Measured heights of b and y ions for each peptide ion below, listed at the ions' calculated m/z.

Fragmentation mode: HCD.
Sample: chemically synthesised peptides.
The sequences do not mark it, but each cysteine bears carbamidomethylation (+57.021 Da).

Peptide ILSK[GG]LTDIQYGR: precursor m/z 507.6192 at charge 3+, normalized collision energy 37
175.12 23 y1
227.18 27 b2
232.14 26 y2
395.20 76 y3
443.26 28 b7(2+)
523.26 96 y4
556.35 7 b4
636.35 79 y5
647.84 3 y10(2+)
669.43 5 b5
751.37 54 y6
852.42 100 y7
965.51 98 y8

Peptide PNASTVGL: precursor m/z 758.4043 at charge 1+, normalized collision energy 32
189.12 2 y2
212.10 65 b2
283.14 100 b3
288.19 5 y3
370.17 40 b4
389.24 2 y4
471.22 26 b5
476.27 2 y5
570.29 15 b6
627.31 3 b7

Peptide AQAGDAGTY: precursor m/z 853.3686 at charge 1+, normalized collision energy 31
182.08 9 y1
200.10 100 b2
271.14 47 b3
283.13 24 y2
328.16 14 b4
443.19 39 b5
514.23 18 b6
526.21 14 y5
571.25 11 b7
583.24 10 y6
654.27 35 y7
672.29 17 b8

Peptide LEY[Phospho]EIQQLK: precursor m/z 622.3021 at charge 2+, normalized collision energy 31
147.11 27 y1
243.13 51 b2
260.20 20 y2
388.26 26 y3
486.16 34 b3
516.31 35 y4
565.76 12 y8(2+)
615.21 30 b4
629.40 28 y5
728.29 12 b5
758.44 26 y6
856.35 7 b6
984.41 11 b7
1001.47 100 y7
1097.49 2 b8
1130.51 28 y8

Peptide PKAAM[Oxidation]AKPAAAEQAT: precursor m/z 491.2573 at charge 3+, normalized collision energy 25
120.07 44 y1
191.10 23 y2
226.15 8 b2
297.19 2 b3
319.16 2 y3
357.70 8 b7(2+)
441.75 2 b9(2+)
477.27 8 b10(2+)
479.25 3 y10(2+)
512.78 27 b11(2+)
515.26 2 b5
577.31 55 b12(2+)
641.33 100 b13(2+)
676.85 58 b14(2+)
714.40 5 b7

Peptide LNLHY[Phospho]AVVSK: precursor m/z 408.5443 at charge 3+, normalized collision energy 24
147.11 7 y1
228.13 8 b2
234.14 17 y2
333.21 10 y3
396.68 2 b6(2+)
432.28 4 y4
442.21 27 y7(2+)
498.75 46 y8(2+)
503.32 3 y5
539.26 3 b9(2+)
555.77 100 y9(2+)
746.35 11 y6
792.34 4 b6
883.41 6 y7
891.41 3 b7

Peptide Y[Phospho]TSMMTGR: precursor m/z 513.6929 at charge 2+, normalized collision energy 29
175.12 10 y1
232.14 11 y2
333.19 24 y3
345.08 17 b2
392.18 2 y7(2+)
432.12 12 b3
464.23 43 y4
595.27 29 y5
682.30 100 y6
783.35 15 y7

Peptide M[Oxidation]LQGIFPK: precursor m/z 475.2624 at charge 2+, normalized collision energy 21
147.11 7 y1
244.17 62 y2
261.13 38 b2
345.20 3 y6(2+)
389.19 26 b3
391.23 50 y3
446.21 5 b4
504.32 4 y4
559.29 21 b5
561.34 61 y5
689.40 100 y6
706.36 19 b6
802.48 14 y7

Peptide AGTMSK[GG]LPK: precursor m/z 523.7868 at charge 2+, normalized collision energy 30
129.07 8 b2
147.11 15 y1
230.11 33 b3
244.17 69 y2
357.25 18 y3
361.15 1 b4
409.23 12 y6(2+)
459.76 14 y7(2+)
488.27 11 y8(2+)
599.39 18 y4
686.42 100 y5
690.32 4 b6
803.41 12 b7
817.46 50 y6
900.46 3 b8
918.51 10 y7
975.53 7 y8

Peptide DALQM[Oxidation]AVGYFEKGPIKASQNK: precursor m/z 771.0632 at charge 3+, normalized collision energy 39
147.11 64 y1
187.07 100 b2
195.11 7 y3(2+)
261.16 60 y2
300.16 47 b3
389.21 5 y3
428.21 13 b4
476.25 45 y4
535.82 21 y10(2+)
547.28 55 y5
600.34 6 y11(2+)
673.88 12 y12(2+)
675.38 44 y6
755.41 8 y13(2+)
783.92 25 y14(2+)
788.46 8 y7
833.45 18 y15(2+)
868.97 12 y16(2+)
885.52 29 y8
942.54 81 y9
1070.63 23 y10
1199.67 15 y11
1346.74 8 y12

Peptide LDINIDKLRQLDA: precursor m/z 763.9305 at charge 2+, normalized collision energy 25
229.12 5 b2
342.20 3 b3
456.25 14 b4
569.33 6 b5
593.33 10 y10(2+)
602.33 9 y5
605.35 9 b10(2+)
649.88 56 y11(2+)
661.89 15 b11(2+)
684.36 5 b6
707.39 9 y12(2+)
715.41 8 y6
719.41 100 b12(2+)
843.50 7 y7
925.54 3 b8
958.53 15 y8
1071.62 6 y9
1081.64 3 b9
1185.66 4 y10

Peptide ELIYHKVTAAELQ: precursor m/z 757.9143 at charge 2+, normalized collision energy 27
147.08 100 y1
243.13 61 b2
260.16 85 y2
356.22 22 b3
389.20 8 y3
460.24 7 y4
498.78 3 y9(2+)
519.28 6 b4
528.30 3 b9(2+)
531.28 5 y5
563.82 13 b10(2+)
580.31 13 y10(2+)
628.34 55 b11(2+)
632.33 6 y6
636.85 13 y11(2+)
656.34 13 b5
684.88 57 b12(2+)
693.39 6 y12(2+)
731.39 2 y7
784.44 11 b6
859.49 13 y8
883.50 15 b7
984.55 9 b8
996.55 20 y9
1055.59 10 b9
1126.63 23 b10
1159.61 18 y10
1255.67 43 b11
1272.69 3 y11
1368.75 26 b12